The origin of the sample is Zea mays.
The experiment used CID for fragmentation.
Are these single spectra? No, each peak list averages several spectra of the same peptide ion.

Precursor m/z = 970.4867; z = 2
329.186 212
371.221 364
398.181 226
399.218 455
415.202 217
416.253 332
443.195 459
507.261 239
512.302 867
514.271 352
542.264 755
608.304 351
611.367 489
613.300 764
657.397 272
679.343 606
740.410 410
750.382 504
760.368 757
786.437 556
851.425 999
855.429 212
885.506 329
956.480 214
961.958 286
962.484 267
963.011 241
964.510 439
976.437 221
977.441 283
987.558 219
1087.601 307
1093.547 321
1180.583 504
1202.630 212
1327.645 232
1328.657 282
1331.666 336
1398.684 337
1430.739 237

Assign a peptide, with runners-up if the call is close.
GQAWVAFSEITAATNAFR [0.99]

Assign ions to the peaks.
415.202: a4, 443.195: b4, 507.261: y4, 514.271: a5, 542.264: b5, 608.304: y5, 613.300: b6, 679.343: y6, 750.382: y7, 760.368: b7, 851.425: y8, 961.958: parent-NH3 2+, 964.510: y9, 976.437: b9, 1093.547: y10, 1180.583: y11, 1327.645: y12, 1328.657: y12 13C, 1398.684: y13

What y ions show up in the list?
y4, y5, y6, y7, y8, y9, y10, y11, y12 and y13.

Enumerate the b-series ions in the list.
b4, b5, b6, b7 and b9.